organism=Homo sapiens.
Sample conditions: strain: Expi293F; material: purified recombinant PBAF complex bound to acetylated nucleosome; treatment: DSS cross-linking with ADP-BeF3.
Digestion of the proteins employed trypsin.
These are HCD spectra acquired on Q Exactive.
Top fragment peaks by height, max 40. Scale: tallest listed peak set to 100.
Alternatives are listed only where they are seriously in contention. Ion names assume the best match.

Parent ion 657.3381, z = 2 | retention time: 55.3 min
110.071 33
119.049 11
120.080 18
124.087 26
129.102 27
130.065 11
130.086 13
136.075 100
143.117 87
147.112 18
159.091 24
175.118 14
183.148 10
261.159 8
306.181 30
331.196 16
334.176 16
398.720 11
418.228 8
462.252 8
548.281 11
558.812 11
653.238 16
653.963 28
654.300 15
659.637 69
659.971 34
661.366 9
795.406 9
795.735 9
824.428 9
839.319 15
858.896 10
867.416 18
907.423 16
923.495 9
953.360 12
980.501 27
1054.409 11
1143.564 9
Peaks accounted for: imm. F 120.080 | y_1-H2O+ 129.102 | y_1-NH3+ 130.086 | imm. Y 136.075 | a_1+ 143.117 | y_1+ 147.112 | a_2+ 306.181 | y_3+ 331.196 | b_2+ 334.176 | y_4+ 418.228 | y_8+ 867.416 | y_9+ 980.501 | y_10+ 1143.564
Shortlist:
1. (cam)-IYISNTFSPSK (85%)
2. other (15%)
Mods: carbamidomethylation on the N-terminus; Elemental formula: C60H92N14O19; Calculated mass: 1312.6663 Da; Mass error: -3.6 ppm; Cleavages seen: 6 of 10; Protein's organism: Homo sapiens; Residues whose order the peaks leave open: S4-F7, P9-S10